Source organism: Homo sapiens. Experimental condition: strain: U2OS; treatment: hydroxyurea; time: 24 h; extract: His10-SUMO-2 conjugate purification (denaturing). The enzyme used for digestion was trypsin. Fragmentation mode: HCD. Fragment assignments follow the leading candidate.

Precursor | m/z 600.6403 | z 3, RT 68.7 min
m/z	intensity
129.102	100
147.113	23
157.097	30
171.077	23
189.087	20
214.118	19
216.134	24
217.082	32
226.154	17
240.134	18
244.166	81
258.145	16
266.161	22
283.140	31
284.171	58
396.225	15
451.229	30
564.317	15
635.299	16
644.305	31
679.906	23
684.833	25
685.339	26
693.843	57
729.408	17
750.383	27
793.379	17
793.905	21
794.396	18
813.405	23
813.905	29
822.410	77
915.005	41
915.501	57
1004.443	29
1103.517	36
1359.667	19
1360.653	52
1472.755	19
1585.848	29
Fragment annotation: a1 (129.10); y14++ (822.41); y2 (284.17); y11++ (693.84); y10++ (644.31); b3-H2O (283.14); b1 (157.10); y14-H2O++ isotope (813.91); y12++ (750.38); y11-H2O++ isotope (685.34); y11-H2O++ (684.83); y14-H2O++ (813.41); y1 (147.11); y2-H2O (266.16); y13++ (793.91); b2 (214.12); int GSL-H2O (240.13); y10-H2O++ (635.30); int GSL (258.15); b4-H2O (396.23)
Top candidate: (+43.01)-LGSLVENNERVFDHK, confident, 99%
PTMs: carbamylation on the N-terminus
Theoretical neutral mass: 1798.8962 Da
Mass error: +1.6 ppm
Intensity explained: 53%
Cleavages seen: 7 of 14
Neutral mass: 1798.899 Da
Order taken from the database: E6-D13